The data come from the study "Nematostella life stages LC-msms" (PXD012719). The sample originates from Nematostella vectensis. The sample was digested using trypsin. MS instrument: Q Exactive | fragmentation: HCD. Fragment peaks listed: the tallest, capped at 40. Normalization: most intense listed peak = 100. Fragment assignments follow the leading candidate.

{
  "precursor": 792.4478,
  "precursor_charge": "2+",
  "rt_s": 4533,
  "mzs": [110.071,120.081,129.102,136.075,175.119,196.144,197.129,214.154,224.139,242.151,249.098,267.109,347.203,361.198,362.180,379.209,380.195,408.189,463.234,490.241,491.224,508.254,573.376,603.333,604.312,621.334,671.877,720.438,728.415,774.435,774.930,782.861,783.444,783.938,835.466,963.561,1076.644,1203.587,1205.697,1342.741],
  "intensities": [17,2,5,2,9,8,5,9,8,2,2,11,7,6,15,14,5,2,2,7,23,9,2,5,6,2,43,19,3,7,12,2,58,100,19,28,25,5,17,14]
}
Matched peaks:
- 175.12: y1
- 347.20: y3
- 573.38: y5
- 720.44: y6
- 835.47: y7
- 963.56: y8
- 1076.64: y9
- 1205.70: y10
- 1342.74: y11
- 671.88: y11(2+)
- 728.42: y12(2+)
- 242.15: b2
- 379.21: b3
- 508.25: b4
- 621.33: b5
- 224.14: b2-H2O
- 361.20: b3-H2O
- 362.18: b3-NH3
- 490.24: b4-H2O
- 491.22: b4-NH3
- 604.31: b5-NH3
- 214.15: a2
- 783.44: precursor-H2O(2+)
- 783.94: precursor-NH3(2+)
- 249.10: internal HE-H2O
- 267.11: internal HE
- 380.20: internal IHE
- 110.07: imm. H
- 120.08: imm. F
Interpretation: QIHEIKDFLITAR
Confidence in the match: very high
Calculated mass: 1582.8831 Da; Precursor error: -1.3 ppm; Matched intensity: 90%; Bonds covered: 10 of 12; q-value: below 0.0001; Measured neutral mass: 1582.881 Da